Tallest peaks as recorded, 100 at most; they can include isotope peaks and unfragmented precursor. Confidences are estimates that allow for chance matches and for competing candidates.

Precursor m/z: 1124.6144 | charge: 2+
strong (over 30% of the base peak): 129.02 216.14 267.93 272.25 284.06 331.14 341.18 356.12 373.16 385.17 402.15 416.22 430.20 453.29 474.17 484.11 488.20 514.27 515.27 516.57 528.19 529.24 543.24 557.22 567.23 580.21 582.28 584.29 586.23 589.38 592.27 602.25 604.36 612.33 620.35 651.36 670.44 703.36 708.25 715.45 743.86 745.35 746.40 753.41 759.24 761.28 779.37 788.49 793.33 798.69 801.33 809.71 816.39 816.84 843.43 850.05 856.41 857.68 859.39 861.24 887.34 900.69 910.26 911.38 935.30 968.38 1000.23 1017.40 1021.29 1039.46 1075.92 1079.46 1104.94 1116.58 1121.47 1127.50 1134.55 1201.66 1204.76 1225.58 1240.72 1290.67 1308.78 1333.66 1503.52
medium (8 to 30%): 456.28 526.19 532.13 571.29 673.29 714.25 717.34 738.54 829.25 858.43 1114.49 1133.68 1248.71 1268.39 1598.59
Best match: SKDIVTTAVEAGQFNTLAAALK [almost certain, 98%]
Chemical formula: C99H166N26O33
Precursor error: +1.4 ppm
Bond coverage: 10 of 21
Protein match: Beta-Ig-H3/fasciclin (Tery_3373, Q10Z49)
Observed mass: 2247.214 Da
Stretches of unproven order: S1-K2, D3-V5, G12-F14, N15-T16, L17-A18, A19-K22
What each peak is:
129.02 → y1-H2O
216.14 → b2
331.14 → y3 or b3
402.15 → y4
456.28 → y5-NH3
526.19 → b5-NH3
543.24 → b5
567.23 → y11^2
586.23 → y6
717.34 → a7
745.35 → b7
801.33 → y8
816.39 → b8
1133.68 → y11
1204.76 → y12
1333.66 → y13
1503.52 → y15

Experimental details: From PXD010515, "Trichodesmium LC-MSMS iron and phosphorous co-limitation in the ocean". Organism of origin: Trichodesmium erythraeum IMS101. Recorded for this sample: strain: IMS101. Enzyme used for proteolysis: trypsin. Run on Orbitrap Fusion. Fragment tolerance: 0.5 m/z.